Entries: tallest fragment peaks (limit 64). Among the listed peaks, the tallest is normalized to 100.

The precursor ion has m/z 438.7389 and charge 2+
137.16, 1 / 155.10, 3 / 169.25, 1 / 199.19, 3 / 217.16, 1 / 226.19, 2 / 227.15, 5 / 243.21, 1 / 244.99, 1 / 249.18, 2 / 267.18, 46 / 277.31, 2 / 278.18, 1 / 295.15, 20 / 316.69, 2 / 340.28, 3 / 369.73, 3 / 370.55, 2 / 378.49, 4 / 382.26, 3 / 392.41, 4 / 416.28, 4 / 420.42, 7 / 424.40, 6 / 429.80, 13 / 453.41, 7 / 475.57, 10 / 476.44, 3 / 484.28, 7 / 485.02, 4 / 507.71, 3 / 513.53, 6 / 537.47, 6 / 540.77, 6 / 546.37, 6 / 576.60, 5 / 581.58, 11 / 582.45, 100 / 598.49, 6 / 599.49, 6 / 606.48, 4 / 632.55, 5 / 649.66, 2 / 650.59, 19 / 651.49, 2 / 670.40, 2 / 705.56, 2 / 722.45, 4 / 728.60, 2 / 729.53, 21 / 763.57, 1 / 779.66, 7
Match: FFENIAK[Label:13C(6)15N(2)]
Certainty: 95%
Close rivals: none
Modified residues: a heavy SILAC label on K7; Elemental formula: C36[13C]6H61N7[15N]2O11; Monoisotopic mass: 875.4633 Da; Error: -0.0 ppm; Intensity explained: 55%; Backbone bonds with an ion: 4 of 6; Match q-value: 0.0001; From protein: 5-methyltetrahydrofolate-homocysteine methyltransferase (metH, A0A0H3KAS5); Observed mass: 875.463 Da; Residues the ladder does not order: N4-A6
Peaks accounted for: 155.10 y_1+ | 453.41 y_4+ | 582.45 y_5+ | 729.53 y_6+ | 295.15 b_2+ | 424.40 b_3+ | 722.45 b_6+ | 277.31 b_2-H2O+ | 267.18 a_2+ | 429.80 prec-H2O++

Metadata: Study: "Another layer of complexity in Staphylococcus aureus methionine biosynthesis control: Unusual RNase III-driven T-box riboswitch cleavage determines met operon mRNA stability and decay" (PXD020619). The sample originates from Staphylococcus aureus subsp. aureus str. Newman. enzyme=trypsin. MS2 resolution: low (0.5 m/z tolerance).